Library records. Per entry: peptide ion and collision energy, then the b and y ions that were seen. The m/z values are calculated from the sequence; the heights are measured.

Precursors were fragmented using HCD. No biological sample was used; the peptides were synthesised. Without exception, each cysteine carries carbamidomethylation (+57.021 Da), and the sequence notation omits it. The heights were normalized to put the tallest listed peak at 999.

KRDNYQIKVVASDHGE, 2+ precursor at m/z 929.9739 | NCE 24
285.203	116	b2
342.141	999	y3
400.230	154	b3
544.200	273	y5
615.237	505	y6
714.305	494	y7
759.407	119	b13(2+)
813.374	246	y8
827.937	948	b14(2+)
856.447	538	b15(2+)
865.926	296	y15(2+)
918.479	213	b7
941.469	156	y9
1046.574	294	b8
1145.643	354	b9
1244.711	374	b10
1315.748	186	b11
1459.718	110	y13
1517.807	504	b13

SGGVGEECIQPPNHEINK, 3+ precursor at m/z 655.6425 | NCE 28
145.061	94	b2
147.113	66	y1
202.082	423	b3
261.156	98	y2
301.151	197	b4
374.240	29	y3
426.222	27	y7(2+)
474.749	370	y8(2+)
487.215	39	b6
503.282	42	y4
595.320	35	y10(2+)
640.341	35	y5
675.335	194	y11(2+)
739.856	214	y12(2+)
804.378	165	y13(2+)
832.888	952	y14(2+)
851.437	65	y7
882.423	70	y15(2+)
910.933	69	y16(2+)
948.490	999	y8
1017.431	36	b10
1076.548	74	y9

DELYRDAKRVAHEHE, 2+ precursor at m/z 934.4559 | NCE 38
148.060	97	y1
245.077	639	b2
285.119	999	y2
358.161	175	b3
414.162	230	y3
551.221	191	y4
677.325	206	b5
727.879	143	b12(2+)
812.421	309	y13(2+)
860.929	166	b14(2+)
876.942	440	y14(2+)
877.427	509	y7
1076.560	276	y9

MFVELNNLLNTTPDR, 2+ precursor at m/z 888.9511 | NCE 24
175.119	102	y1
279.116	599	b2
378.185	309	b3
387.199	999	y3
488.246	388	y4
507.227	283	b4
589.294	251	y5
620.311	97	b5
703.337	716	y6
734.354	44	b6
749.897	87	y13(2+)
816.421	727	y7
848.397	61	b7
929.505	250	y8
961.481	168	b8
1043.548	340	y9
1074.565	103	b9
1157.591	611	y10
1188.608	61	b10
1270.675	374	y11
1289.656	82	b11
1390.703	46	b12
1399.718	426	y12
1498.786	124	y13

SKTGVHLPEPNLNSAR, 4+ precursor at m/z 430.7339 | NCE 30
175.119	346	y1
216.134	242	b2
280.661	35	y5(2+)
305.669	94	b6(2+)
317.175	81	b9(3+)
317.182	81	b3
333.188	710	y3
362.211	182	b7(2+)
386.209	427	y7(2+)
410.737	126	b8(2+)
447.231	999	y4
475.259	547	b9(2+)
523.785	172	b10(2+)
560.315	368	y5
580.807	300	b11(2+)
610.331	132	b6
674.358	38	y6
723.415	276	b7
949.510	166	b9

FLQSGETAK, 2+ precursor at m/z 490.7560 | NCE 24
147.113	87	y1
218.150	25	y2
261.160	398	b2
319.198	42	y3
360.680	199	y7(2+)
389.218	86	b3
417.222	86	y8(2+)
476.250	24	b4
505.262	119	y5
592.294	528	y6
720.352	999	y7
833.436	116	y8

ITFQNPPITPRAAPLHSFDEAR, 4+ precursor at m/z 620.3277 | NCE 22
175.119	10	y1
215.139	126	b2
246.156	35	y2
375.199	11	y3
489.588	9	y13(3+)
490.266	69	b4
523.271	44	y14(3+)
585.662	22	b16(3+)
593.316	95	y16(3+)
604.309	110	b5
607.302	10	y11(2+)
614.672	79	b17(3+)
625.667	999	y17(3+)
637.294	14	y5
663.682	362	y18(3+)
663.695	362	b18(3+)
701.362	75	b6
706.368	141	y19(3+)
724.326	41	y6
745.052	15	b20(3+)
755.391	195	y20(3+)
789.073	25	y21(3+)
889.471	35	y16(2+)
937.997	44	y17(2+)
995.019	28	y18(2+)
995.039	28	b18(2+)

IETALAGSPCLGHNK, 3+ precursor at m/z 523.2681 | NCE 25
147.113	13	y1
228.122	2	y4(2+)
243.134	478	b2
261.156	40	y2
284.664	5	y5(2+)
344.182	65	b3
398.215	26	y3
413.205	211	y7(2+)
415.219	49	b4
455.236	59	y4
456.721	29	y8(2+)
485.232	151	y9(2+)
520.751	309	y10(2+)
528.303	24	b5
568.320	26	y5
577.293	348	y11(2+)
599.340	15	b6
612.811	184	y12(2+)
654.324	99	b13(2+)
656.361	12	b7
663.335	999	y13(2+)
711.346	3	b14(2+)
727.856	246	y14(2+)
728.351	196	y6
743.393	5	b8
825.404	190	y7
912.436	34	y8
969.457	147	y9
1000.477	3	b10
1040.494	97	y10
1153.578	17	y11

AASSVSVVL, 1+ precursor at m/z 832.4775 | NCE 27
143.081	103	b2
230.114	153	b3
231.170	439	y2
317.146	391	b4
416.214	929	b5
417.271	144	y4
503.246	492	b6
602.314	999	b7
690.403	173	y7
701.383	467	b8

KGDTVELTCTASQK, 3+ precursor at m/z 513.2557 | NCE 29
147.113	117	y1
267.648	17	y5(2+)
275.171	54	y2
301.151	45	b3
315.658	55	b6(2+)
347.663	158	y6(2+)
362.203	260	y3
372.200	23	b7(2+)
398.187	121	y7(2+)
402.198	90	b4
422.724	192	b8(2+)
433.241	306	y4
501.267	293	b5
534.288	529	y5
630.309	999	b6
694.319	839	y6
696.327	49	b13(2+)
743.393	596	b7
795.367	519	y7
844.441	126	b8
908.451	96	y8
1004.472	25	b9
1037.493	16	y9

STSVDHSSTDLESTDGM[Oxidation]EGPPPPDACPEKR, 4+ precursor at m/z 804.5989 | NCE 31
175.119	150	y1
189.087	124	b2
265.158	17	y4(2+)
276.119	14	b3
303.214	156	y2
357.175	21	y9(3+)
375.187	15	b4
380.692	24	y6(2+)
421.877	26	y11(3+)
486.732	106	y8(2+)
509.210	108	b10(2+)
529.309	211	y4
535.258	498	y9(2+)
565.752	58	b11(2+)
583.785	539	y10(2+)
627.273	102	b6
630.273	79	b12(2+)
632.311	999	y11(2+)
660.822	311	y12(2+)
689.340	62	y5
714.305	104	b7
725.343	157	y13(2+)
760.377	285	y6
798.861	50	y14(2+)
801.337	69	b8
827.372	198	y15(2+)
875.404	90	y7
884.885	115	y16(2+)
902.385	73	b9
935.409	71	y17(2+)
972.457	416	y8
978.925	150	y18(2+)
1017.412	536	b10
1069.510	651	y9
1130.496	258	b11
1166.562	531	y10
1259.539	276	b12
1263.615	153	y11
1320.636	73	y12
1346.571	29	b13

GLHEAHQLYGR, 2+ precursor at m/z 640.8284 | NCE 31
175.119	94	y1
232.140	121	y2
308.172	512	b3
387.206	29	y6(2+)
395.204	162	y3
437.214	334	b4
443.730	19	b8(2+)
487.246	62	y8(2+)
508.251	180	b5
555.776	999	y9(2+)
612.318	56	y10(2+)
636.346	275	y5
645.310	81	b6
773.405	635	y6
844.442	776	y7
886.453	53	b8
973.485	763	y8
1049.516	35	b9
1106.538	17	b10
1110.544	73	y9